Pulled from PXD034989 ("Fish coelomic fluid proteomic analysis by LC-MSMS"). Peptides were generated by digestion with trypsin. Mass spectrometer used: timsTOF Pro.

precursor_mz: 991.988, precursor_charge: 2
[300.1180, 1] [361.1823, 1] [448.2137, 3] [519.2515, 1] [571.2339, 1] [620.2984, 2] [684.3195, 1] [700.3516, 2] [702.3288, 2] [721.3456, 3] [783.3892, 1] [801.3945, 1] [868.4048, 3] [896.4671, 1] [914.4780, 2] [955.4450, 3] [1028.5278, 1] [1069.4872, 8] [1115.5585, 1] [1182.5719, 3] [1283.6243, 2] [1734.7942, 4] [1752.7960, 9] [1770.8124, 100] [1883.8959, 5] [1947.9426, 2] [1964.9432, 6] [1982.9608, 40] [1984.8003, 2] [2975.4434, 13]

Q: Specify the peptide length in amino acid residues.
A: The peptide has 19 residues.

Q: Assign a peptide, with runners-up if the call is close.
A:
1) VLPSDSTTLNSFTTASADR, very high, 99%

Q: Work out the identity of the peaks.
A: 361.1823 -> y3 +ADR, 448.2137 -> y4 +S, 519.2515 -> y5 +A, 620.2984 -> y6 +T, 721.3456 -> y7 +T, 955.4450 -> y9 +SF, 1069.4872 -> y10 +N, 1182.5719 -> y11 +L, 1283.6243 -> y12 +T, 1770.8124 -> y17, 1883.8959 -> y18 +L, 700.3516 -> b7, 801.3945 -> b8 +T, 914.4780 -> b9 +L, 1028.5278 -> b10 +N, 1115.5585 -> b11 +S, 684.3195 -> y13-NH3^2, 1752.7960 -> y17-H2O, 783.3892 -> b8-H2O, 896.4671 -> b9-H2O, 1982.9608 -> precursor, 300.1180 -> int. PSD

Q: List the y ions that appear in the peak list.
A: y3, y4, y5, y6, y7, y9, y10, y11, y12, y17 and y18.

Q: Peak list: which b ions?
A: b7, b8, b9, b10 and b11.

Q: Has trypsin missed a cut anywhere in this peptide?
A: No.